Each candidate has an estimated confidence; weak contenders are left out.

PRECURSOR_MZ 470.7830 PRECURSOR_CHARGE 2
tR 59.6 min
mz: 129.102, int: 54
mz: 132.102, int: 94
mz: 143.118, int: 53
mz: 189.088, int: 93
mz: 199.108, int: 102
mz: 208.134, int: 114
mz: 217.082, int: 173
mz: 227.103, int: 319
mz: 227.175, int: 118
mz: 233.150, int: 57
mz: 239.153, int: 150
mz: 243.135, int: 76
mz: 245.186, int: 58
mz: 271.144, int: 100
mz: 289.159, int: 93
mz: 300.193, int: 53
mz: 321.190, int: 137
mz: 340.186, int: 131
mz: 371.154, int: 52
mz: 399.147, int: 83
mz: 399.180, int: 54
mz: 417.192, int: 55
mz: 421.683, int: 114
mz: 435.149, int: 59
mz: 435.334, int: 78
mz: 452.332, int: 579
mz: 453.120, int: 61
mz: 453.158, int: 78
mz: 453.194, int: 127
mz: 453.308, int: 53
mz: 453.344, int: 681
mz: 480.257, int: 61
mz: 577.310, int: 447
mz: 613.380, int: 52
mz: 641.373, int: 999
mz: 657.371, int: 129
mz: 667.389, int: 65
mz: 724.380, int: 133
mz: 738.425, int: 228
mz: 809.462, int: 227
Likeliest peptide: unassigned
Observed mass: 939.551 Da

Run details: Material from Homo sapiens was analysed. Sample details: material: primary tumor tissue (rectum); clinical group: rectum adenocarcinoma; extract: HLA class I peptides (W6/32 immunoprecipitation). The peptides under study were measured in the absence of a protease digestion step. The instrument was Orbitrap Ascend.